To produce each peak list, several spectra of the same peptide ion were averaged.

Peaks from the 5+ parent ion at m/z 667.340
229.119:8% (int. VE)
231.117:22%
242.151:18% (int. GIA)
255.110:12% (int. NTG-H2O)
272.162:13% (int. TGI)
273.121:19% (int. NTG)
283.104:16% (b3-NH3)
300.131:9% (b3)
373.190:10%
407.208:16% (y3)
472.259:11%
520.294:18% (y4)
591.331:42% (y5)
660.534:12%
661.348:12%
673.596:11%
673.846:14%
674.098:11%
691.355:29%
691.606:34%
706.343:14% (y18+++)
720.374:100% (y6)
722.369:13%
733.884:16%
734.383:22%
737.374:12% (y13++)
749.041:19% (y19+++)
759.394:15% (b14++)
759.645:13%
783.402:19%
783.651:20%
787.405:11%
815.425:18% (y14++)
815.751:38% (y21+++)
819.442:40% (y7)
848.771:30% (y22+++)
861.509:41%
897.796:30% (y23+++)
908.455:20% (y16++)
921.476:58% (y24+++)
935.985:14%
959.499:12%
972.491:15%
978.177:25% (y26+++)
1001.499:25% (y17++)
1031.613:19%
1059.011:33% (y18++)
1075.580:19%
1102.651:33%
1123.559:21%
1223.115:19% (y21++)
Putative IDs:
1) GQNTGIAFVSLKDWADRPGEENKVEAITMR, probability 99%
Protein match: Multidrug efflux pump subunit AcrB (acrB, P31224)
Residues: 621-650
Protein's organism: Escherichia coli

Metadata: Biological source: Escherichia coli. Method used for fragmentation: HCD.